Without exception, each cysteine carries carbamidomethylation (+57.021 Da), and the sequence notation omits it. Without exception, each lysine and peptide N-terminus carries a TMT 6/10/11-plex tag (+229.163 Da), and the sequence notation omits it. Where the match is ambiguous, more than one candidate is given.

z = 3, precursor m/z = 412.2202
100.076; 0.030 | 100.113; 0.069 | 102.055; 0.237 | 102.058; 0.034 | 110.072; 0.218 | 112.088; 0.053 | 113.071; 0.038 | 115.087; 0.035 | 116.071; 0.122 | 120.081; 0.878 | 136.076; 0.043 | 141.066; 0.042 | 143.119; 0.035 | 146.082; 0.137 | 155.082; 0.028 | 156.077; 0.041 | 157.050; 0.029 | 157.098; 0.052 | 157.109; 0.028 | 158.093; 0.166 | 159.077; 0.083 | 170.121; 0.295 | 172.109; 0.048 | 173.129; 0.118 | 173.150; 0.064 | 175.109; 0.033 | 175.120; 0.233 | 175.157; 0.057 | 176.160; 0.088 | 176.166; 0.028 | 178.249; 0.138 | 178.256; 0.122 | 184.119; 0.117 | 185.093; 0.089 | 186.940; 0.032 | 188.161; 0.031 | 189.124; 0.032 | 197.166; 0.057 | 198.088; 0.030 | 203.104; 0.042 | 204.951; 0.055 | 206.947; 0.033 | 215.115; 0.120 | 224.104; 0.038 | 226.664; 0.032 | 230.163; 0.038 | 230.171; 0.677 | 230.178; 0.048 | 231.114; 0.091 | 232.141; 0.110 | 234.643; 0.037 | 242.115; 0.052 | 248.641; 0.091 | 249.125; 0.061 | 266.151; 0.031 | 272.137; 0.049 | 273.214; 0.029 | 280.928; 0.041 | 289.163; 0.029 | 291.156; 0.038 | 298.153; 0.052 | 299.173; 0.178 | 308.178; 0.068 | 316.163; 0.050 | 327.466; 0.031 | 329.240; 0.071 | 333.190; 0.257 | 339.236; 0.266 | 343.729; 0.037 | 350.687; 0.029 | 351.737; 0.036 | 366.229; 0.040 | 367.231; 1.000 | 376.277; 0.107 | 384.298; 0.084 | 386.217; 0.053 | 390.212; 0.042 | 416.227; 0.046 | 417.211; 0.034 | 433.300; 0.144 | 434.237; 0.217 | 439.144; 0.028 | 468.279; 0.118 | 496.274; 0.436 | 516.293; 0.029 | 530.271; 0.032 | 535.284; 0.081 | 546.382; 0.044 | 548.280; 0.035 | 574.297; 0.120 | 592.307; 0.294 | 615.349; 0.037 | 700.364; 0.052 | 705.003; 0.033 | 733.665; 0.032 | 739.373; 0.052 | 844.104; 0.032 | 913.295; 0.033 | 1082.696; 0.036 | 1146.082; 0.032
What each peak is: 175.12 (y1+), 232.14 (y2+), 333.19 (y3+), 434.24 (y4+), 535.28 (y5+), 592.31 (y6+), 739.37 (y7+), 367.23 (b1+), 184.12 (b1++), 496.27 (b2+), 248.64 (b2++), 700.36 (b4+), 350.69 (b4++), 157.11 (y1-H2O+), 158.09 (y1-NH3+), 215.12 (y2-NH3+), 316.16 (y3-NH3+), 416.23 (y4-H2O+), 417.21 (y4-NH3+), 574.30 (y6-H2O+), 339.24 (a1+), 468.28 (a2+), 615.35 (a3+), 141.07 (int GT-H2O), 159.08 (int GT), 175.11 (int TT-CO), 185.09 (int TT-H2O), 203.10 (int TT), 102.06 (imm(E)), 110.07 (imm(H)), 112.09 (imm(R-NH3)), 120.08 (imm(F)), 230.17 (whole tag)
Potential peptides:
- HEFGTTTGR (99%)
Mods: only the fixed ones | Chemical formula: C50[13C]4H84N15[15N]O17 | Mass error: +6.7 ppm | Share of listed intensity explained: 62% | Backbone bonds with an ion: 8 of 8 | Protein: Adenylosuccinate synthetase (purA, B8G0I5) | Protein positions: 294-302 | Measured neutral mass: 1233.639 Da | Cleavage: one end was not made by the enzyme | Order not fixed by the main ion series: none

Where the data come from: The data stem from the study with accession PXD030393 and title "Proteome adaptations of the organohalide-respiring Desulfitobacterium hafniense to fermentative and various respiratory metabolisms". Organism: Desulfitobacterium hafniense DCB-2. Conditions of this sample: strain: DCB-2; material: cells; extract: OFF-Gel peptide fraction; fraction: 09. Digest: trypsin. Peptides were fragmented with HCD and the spectra were recorded on Orbitrap Fusion Lumos.